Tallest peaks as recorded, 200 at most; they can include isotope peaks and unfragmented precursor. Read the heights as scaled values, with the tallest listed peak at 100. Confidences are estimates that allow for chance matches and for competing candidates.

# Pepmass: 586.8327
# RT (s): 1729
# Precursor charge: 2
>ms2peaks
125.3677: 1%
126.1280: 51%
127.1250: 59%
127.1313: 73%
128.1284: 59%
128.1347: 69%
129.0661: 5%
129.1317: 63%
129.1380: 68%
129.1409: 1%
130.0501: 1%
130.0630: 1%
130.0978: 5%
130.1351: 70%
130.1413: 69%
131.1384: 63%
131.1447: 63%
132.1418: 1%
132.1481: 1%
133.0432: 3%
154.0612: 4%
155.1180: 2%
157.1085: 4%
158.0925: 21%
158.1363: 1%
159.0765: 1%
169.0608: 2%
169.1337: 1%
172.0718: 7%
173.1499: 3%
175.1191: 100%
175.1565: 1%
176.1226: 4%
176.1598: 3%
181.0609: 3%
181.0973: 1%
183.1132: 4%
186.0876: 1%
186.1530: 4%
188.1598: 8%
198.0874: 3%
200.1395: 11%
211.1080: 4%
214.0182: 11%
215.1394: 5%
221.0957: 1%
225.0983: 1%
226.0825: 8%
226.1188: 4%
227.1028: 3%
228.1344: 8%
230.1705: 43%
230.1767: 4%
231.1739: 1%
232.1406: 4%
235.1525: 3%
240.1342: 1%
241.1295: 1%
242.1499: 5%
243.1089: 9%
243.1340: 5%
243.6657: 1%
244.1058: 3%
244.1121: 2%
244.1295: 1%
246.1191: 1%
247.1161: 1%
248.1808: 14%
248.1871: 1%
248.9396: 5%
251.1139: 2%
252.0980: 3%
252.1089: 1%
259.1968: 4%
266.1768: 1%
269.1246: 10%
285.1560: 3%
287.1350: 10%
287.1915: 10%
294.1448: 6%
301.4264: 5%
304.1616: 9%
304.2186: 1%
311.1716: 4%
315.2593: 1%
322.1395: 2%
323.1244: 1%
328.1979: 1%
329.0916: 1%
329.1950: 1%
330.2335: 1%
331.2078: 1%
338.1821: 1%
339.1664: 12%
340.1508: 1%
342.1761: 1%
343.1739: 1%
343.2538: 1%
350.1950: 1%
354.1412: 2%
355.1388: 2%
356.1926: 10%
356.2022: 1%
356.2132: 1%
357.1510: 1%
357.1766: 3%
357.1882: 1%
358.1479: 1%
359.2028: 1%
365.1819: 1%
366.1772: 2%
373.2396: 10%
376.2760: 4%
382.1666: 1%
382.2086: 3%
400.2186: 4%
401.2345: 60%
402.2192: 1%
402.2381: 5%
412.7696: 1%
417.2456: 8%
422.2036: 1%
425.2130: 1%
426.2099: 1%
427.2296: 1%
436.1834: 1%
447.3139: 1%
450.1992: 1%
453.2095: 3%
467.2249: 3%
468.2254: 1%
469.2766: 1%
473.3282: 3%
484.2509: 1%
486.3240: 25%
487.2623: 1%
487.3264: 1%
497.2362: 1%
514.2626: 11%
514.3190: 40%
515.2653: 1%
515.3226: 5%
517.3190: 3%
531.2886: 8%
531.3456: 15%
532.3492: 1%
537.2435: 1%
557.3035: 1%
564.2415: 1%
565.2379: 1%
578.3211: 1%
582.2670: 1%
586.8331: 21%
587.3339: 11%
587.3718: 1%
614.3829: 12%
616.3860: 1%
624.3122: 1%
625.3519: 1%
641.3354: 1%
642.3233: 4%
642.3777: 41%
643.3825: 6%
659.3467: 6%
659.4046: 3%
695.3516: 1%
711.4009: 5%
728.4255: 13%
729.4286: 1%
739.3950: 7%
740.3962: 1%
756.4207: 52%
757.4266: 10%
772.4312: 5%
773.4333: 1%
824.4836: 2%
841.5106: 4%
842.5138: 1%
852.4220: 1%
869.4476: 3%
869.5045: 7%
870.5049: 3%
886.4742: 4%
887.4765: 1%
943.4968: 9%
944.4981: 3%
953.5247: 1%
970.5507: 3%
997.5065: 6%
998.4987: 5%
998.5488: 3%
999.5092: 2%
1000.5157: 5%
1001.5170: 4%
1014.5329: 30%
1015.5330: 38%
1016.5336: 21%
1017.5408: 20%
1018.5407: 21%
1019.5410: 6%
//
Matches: {"(+229.16)-GNLQNLER": 0.99}
Mods: a TMT 6/10/11-plex tag on the N-terminus
Elemental formula: C46[13C]4H86N15[15N]O16
Theoretical neutral mass: 1171.6512 Da
Error: -0.3 ppm
Share of listed intensity explained: 76%
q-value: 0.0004
Protein's organism: Mus musculus
Neutral mass: 1171.651 Da
What each peak is: 175.1191 [y1], 304.1616 [y2], 417.2456 [y3], 531.2886 [y4], 659.3467 [y5], 772.4312 [y6], 886.4742 [y7], 287.1915 [b1], 401.2345 [b2], 514.3190 [b3], 642.3777 [b4], 756.4207 [b5], 869.5045 [b6], 998.5488 [b7], 157.1085 [y1-H2O], 158.0925 [y1-NH3], 287.1350 [y2-NH3], 400.2186 [y3-NH3], 514.2626 [y4-NH3], 641.3354 [y5-H2O], 642.3233 [y5-NH3], 869.4476 [y7-NH3], 625.3519 [b4-NH3], 739.3950 [b5-NH3], 259.1968 [a1], 373.2396 [a2], 486.3240 [a3], 614.3829 [a4], 728.4255 [a5], 841.5106 [a6], 970.5507 [a7], 578.3211 [precursor-NH3(2+)], 586.8331 [precursor(2+)], 200.1395 [internal NL-CO], 215.1394 [internal LE-CO], 228.1344 [internal NL], 242.1499 [internal LQ], 243.1089 [internal QN], 243.1340 [internal LE], 339.1664 [internal NLE-H2O], 356.1926 [internal NLQ], 357.1766 [internal NLE], 469.2766 [internal LQNL], 230.1705 [intact tag], 126.1280 [reporter ion], 127.1250 [reporter ion], 127.1313 [reporter ion], 128.1284 [reporter ion], 128.1347 [reporter ion], 129.1317 [reporter ion], 129.1380 [reporter ion], 129.1409 [reporter ion], 130.1351 [reporter ion], 130.1413 [reporter ion], 131.1384 [reporter ion], 131.1447 [reporter ion], 132.1418 [reporter ion M+1], 132.1481 [reporter ion M+1], 176.1226 [y1 M+1], 231.1739 [intact tag M+1], 402.2381 [b2 M+1], 487.3264 [a3 M+1], 515.2653 [y4-NH3 M+1], 515.3226 [b3 M+1], 587.3339 [precursor(2+) M+1], 643.3825 [b4 M+1], 729.4286 [a5 M+1], 740.3962 [b5-NH3 M+1], 757.4266 [b5 M+1], 773.4333 [y6 M+1], 842.5138 [a6 M+1], 870.5049 [b6 M+1], 887.4765 [y7 M+1]

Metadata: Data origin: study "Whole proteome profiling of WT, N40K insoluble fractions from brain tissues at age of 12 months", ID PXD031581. Taxonomy: Mus musculus. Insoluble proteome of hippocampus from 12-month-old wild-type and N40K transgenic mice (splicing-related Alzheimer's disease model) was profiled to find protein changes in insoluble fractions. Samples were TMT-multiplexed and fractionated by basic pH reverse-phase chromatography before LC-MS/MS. The sample: run type: fraction series; material: hippocampus; time: 12 months of age; extract: RIPA-insoluble fraction (8 M urea, 2% SDS); tmt mix: wild type and N40K transgenic; fraction: 34. Protease for the digest: trypsin. Which instrument and fragmentation? Q Exactive HF and HCD.